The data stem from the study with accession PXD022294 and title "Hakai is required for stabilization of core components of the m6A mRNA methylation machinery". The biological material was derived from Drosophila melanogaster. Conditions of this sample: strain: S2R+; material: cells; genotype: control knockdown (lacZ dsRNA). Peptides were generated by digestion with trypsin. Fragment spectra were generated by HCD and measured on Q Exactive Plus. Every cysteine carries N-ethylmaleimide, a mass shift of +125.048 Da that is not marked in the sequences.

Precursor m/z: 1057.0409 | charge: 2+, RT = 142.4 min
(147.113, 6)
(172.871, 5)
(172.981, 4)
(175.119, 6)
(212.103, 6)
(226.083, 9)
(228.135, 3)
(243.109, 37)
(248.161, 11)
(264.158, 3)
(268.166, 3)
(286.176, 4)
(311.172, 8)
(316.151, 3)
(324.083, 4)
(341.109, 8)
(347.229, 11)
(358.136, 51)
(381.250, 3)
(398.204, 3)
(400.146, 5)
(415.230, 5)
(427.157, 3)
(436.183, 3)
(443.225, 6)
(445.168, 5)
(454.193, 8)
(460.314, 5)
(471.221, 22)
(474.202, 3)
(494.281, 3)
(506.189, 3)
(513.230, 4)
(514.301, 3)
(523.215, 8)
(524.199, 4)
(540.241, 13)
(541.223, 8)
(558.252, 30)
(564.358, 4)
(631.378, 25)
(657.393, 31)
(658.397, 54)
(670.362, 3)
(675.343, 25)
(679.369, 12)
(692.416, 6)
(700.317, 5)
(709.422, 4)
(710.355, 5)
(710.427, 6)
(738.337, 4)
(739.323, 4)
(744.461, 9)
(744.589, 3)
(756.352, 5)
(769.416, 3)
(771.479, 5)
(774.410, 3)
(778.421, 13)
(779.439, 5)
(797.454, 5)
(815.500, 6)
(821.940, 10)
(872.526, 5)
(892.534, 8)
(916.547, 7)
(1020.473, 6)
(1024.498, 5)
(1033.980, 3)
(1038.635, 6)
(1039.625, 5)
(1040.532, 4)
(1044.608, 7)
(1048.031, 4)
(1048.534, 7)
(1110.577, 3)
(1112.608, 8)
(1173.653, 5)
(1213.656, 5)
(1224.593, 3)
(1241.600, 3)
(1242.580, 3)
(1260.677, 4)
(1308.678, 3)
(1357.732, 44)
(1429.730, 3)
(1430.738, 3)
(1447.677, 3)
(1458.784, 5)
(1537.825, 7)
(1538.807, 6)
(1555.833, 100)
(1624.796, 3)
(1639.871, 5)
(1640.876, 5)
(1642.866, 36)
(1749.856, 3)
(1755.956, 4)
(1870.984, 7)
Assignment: NQDLSPTPSEQTAIGNLVTK
Est. probability: 99%
PTMs: none; Precursor error: -1.2 ppm; Bond coverage: 17 of 19; Source protein: Interleukin enhancer-binding factor 2 homolog (CG5641, Q9VG73); Residues: 61-80; Order not fixed by the main ion series: N1-Q2, G15-N16
Peak labels:
- 147.11: y1
- 226.08: b2-NH3
- 228.14: int(NL)
- 243.11: b2
- 248.16: y2
- 268.17: int(TAI-H2O)
- 286.18: int(TAI)
- 316.15: int(DLS)
- 341.11: b3-NH3
- 347.23: y3
- 358.14: b3
- 443.23: a4
- 454.19: b4-NH3
- 460.31: y4
- 471.22: b4
- 540.24: b5-H2O
- 541.22: b5-NH3
- 558.25: b5
- 631.38: y6
- 670.36: y13-H2O++
- 679.37: y13++
- 738.34: b7-H2O
- 739.32: b7-NH3
- 744.46: y7
- 756.35: b7
- 769.42: y15-H2O++
- 778.42: y15++
- 815.50: y8
- 821.94: y16++
- 916.55: y9
- 1044.61: y10
- 1048.03: p-H2O++
- 1048.53: p-NH3++
- 1173.65: y11
- 1260.68: y12
- 1357.73: y13
- 1458.78: y14
- 1537.83: y15-H2O
- 1538.81: y15-NH3
- 1555.83: y15
- 1642.87: y16
- 1755.96: y17
- 1870.98: y18